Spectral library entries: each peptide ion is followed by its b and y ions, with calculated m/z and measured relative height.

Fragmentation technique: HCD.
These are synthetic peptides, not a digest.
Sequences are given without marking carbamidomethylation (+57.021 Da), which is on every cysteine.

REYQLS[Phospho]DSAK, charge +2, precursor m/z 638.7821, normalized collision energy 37
147.113 100 y1
218.150 29 y2
286.151 6 b2
305.182 39 y3
449.214 14 b3
577.273 33 b4
690.357 18 b5

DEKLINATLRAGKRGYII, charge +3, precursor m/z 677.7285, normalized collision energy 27
245.077 9 b2
373.172 9 b3
486.256 26 b4
599.340 4 b5
624.383 4 y11^2
659.901 4 y12^2
716.923 43 y13^2
773.465 87 y14^2
830.007 100 y15^2
894.054 17 y16^2

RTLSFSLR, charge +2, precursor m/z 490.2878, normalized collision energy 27
175.119 100 y1
258.156 4 b2
288.203 6 y2
346.690 6 b6^2
371.240 4 b3
375.235 5 y3
403.232 4 b7^2
458.272 10 b4
522.303 4 y4
605.341 23 b5
609.336 11 y5
692.373 47 b6
722.420 21 y6
805.457 71 b7
823.467 58 y7

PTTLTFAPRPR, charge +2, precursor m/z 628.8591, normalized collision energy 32
175.119 22 y1
199.108 53 b2
272.172 45 y2
298.685 4 y5^2
300.155 55 b3
372.219 8 y6^2
413.239 22 b4
422.743 11 y7^2
428.273 3 y3
479.285 19 y8^2
493.277 1 b9^2
514.287 14 b5
525.326 72 y4
529.809 62 y9^2
541.803 1 b10^2
580.333 79 y10^2
596.363 56 y5
661.356 7 b6
732.393 7 b7
743.431 74 y6
844.479 100 y7
957.563 41 y8
985.547 18 b9
1058.611 41 y9
1082.599 6 b10
1159.658 22 y10

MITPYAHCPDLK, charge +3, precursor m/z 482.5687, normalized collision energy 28
147.113 15 y1
245.132 26 b2
260.197 59 y2
346.180 7 b3
385.187 3 y6^2
420.705 3 y7^2
472.277 14 y4
502.237 13 y8^2
550.763 90 y9^2
601.287 100 y10^2
632.307 19 y5
657.829 10 y11^2
769.366 17 y6
840.403 14 y7
1003.467 13 y8
1100.519 9 y9

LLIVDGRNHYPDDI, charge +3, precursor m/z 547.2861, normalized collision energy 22
132.102 2 y1
227.175 24 b2
340.259 2 b3
459.209 5 y4
509.793 1 b9^2
543.752 5 y9^2
591.325 1 b10^2
601.265 3 y10^2
622.272 2 y5
650.799 19 y11^2
697.365 2 b12^2
707.341 100 y12^2
754.878 9 b13^2
763.884 17 y13^2

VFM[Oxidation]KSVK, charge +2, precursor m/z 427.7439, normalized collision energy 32
147.113 67 y1
246.181 14 y2
247.144 34 b2
304.675 8 y5^2
333.213 49 y3
378.210 81 y6^2
394.180 7 b3
461.308 55 y4
522.274 2 b4
608.344 100 y5
755.412 100 y6

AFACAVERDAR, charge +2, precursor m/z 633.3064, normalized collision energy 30
175.119 8 y1
219.113 8 b2
246.156 100 y2
290.150 3 b3
361.183 2 y3
517.284 3 y4
524.254 3 y9^2
1020.457 88 b9
1091.494 4 b10

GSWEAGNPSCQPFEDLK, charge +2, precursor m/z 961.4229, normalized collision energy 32
147.113 9 y1
260.197 14 y2
331.140 8 b3
375.224 11 y3
460.183 7 b4
504.266 9 y4
531.220 4 b5
588.241 4 b6
610.784 10 y10^2
651.335 4 y5
702.284 3 b7
748.388 89 y6
876.446 4 y7
1036.477 10 y8
1123.509 11 y9
1220.562 100 y10
1334.604 10 y11
1391.626 22 y12
1462.663 13 y13
1591.706 3 y14

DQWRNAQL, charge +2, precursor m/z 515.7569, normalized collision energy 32
132.102 35 y1
244.093 69 b2
260.160 7 y2
350.662 8 b5^2
386.180 26 b6^2
458.243 8 y7^2
586.273 17 b4
601.342 28 y5
700.316 35 b5
771.353 76 b6
787.421 100 y6
899.412 44 b7